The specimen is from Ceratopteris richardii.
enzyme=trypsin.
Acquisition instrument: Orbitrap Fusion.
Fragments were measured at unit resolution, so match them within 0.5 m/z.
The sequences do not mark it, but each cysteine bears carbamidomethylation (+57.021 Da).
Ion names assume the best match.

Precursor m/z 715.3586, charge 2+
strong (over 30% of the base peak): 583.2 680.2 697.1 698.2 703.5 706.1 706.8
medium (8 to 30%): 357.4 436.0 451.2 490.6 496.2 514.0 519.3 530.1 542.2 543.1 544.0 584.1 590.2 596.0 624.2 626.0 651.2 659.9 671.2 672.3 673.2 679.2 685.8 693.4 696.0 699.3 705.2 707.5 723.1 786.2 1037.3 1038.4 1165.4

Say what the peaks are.
496.2 (y4) | 624.2 (y6 +GA) | 723.1 (y7 +V) | 490.6 (y9++ +EQ) | 1037.3 (y10 +G) | 519.3 (y10++) | 1165.4 (y11 +K) | 583.2 (y11++) | 705.2 (y7-H2O) | 706.1 (prec-H2O++) | 1038.4 (y10 13C)

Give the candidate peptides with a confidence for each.
TYKGEQVGASSFR
Posterior probability: 99%

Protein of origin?
Sulfurtransferase (KP509_14G038900, A0A8T2T8R1), residues 251 to 263.

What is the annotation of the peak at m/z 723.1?
Identity of m/z 723.1: y7 - the last 7 residues (VGASSFR), charge 1+.

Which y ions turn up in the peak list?
y4, y6, y7, y9, y10 and y11.